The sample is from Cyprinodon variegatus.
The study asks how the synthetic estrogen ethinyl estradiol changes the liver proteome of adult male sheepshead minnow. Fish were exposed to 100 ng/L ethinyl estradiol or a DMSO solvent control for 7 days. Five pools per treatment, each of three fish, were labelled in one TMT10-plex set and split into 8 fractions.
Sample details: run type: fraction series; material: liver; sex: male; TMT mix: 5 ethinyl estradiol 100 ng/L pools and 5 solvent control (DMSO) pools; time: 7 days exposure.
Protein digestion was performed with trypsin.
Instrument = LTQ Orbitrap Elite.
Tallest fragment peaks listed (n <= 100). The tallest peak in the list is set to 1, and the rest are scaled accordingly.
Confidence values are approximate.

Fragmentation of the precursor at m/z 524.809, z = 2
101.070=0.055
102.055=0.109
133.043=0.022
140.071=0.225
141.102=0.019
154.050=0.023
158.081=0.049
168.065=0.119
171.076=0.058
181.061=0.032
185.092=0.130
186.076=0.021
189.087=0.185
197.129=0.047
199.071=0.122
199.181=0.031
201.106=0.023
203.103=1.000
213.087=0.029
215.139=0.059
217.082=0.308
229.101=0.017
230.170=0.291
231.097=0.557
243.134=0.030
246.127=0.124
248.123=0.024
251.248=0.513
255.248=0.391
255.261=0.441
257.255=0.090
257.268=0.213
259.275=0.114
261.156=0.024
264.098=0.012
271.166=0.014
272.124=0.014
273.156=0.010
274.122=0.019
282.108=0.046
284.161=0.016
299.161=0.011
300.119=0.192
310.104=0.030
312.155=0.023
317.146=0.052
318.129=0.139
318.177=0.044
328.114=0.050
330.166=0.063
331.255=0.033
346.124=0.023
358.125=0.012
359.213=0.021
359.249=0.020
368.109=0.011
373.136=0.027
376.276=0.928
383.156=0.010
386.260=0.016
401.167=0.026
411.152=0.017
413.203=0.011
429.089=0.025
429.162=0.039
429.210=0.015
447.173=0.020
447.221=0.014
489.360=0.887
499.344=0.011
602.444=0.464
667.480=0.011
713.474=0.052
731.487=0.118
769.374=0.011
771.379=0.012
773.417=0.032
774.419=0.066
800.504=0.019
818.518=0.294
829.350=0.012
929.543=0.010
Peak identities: 102.055 (immonium E) | 189.087 (internal ES-CO) | 199.071 (internal ES-H2O) | 203.103 (a(2)) | 213.087 (b(2)-H2O) | 215.139 (internal EL-CO) | 217.082 (internal ES) | 230.170 (tag ion) | 231.097 (b(2)) | 243.134 (internal EL) | 300.119 (b(3)-H2O) | 312.155 (internal SEL-H2O) | 318.129 (b(3)) | 328.114 (internal ESE-H2O) | 330.166 (internal SEL) | 346.124 (internal ESE) | 359.249 (y(1)-NH3) | 376.276 (y(1)) | 429.162 (b(4)-H2O) | 447.173 (b(4)) | 489.360 (y(2)) | 602.444 (y(3)) | 713.474 (y(4)-H2O) | 731.487 (y(4)) | 800.504 (y(5)-H2O) | 818.518 (y(5)) | 929.543 (y(6)-H2O)
Sequence: TESELLK[TMT6plex] [90%]; else TESEILK[TMT6plex] [5%]
The sequence fits with Ile and with Leu.
Mods: a TMT 6/10/11-plex tag on K7
Molecular formula: C43[13C]4H82N9[15N]O16
Monoisotopic mass: 1047.6015 Da
Explained intensity: 64%
Bonds covered: 5 of 6